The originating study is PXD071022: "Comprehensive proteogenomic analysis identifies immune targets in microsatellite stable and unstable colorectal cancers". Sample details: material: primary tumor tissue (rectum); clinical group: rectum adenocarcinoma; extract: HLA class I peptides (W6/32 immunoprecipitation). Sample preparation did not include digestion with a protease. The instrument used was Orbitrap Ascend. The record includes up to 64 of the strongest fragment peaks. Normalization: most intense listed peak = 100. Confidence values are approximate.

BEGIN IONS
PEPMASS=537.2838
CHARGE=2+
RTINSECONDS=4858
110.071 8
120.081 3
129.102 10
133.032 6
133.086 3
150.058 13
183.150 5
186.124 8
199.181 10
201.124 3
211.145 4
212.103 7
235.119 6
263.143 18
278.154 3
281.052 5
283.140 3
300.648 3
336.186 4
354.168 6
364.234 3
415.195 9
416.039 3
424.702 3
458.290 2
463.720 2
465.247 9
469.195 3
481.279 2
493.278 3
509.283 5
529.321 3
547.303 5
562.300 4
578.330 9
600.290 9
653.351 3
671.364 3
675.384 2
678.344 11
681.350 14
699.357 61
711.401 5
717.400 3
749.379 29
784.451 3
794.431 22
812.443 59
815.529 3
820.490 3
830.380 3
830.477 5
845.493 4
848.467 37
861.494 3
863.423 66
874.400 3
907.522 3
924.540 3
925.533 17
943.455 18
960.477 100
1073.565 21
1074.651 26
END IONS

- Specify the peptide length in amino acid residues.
  9 residues long.

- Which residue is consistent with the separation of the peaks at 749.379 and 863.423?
  The match is asparagine (N): gap 114.044, residue mass 114.043.

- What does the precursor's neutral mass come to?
  Result 1072.553 Da; calc: (m/z − 1.00728) × 2.

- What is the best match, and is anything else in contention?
  LPNAMRMQL
Reliability: almost certain, 99%

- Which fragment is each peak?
  a2 at 183.150, b2 at 211.145, internal-PNA at 283.140, y4 at 547.303, y5 at 678.344, y6 at 749.379, y7 at 863.423, y8-NH3 at 943.455, y8 at 960.477, prec at 1073.565
Looks chimeric with: LLHELLTHV, charge 2, m/z 537.82; its peaks: b3 at 364.234, b4 at 493.278, y6 at 711.401, b7 at 820.490, y7 at 848.467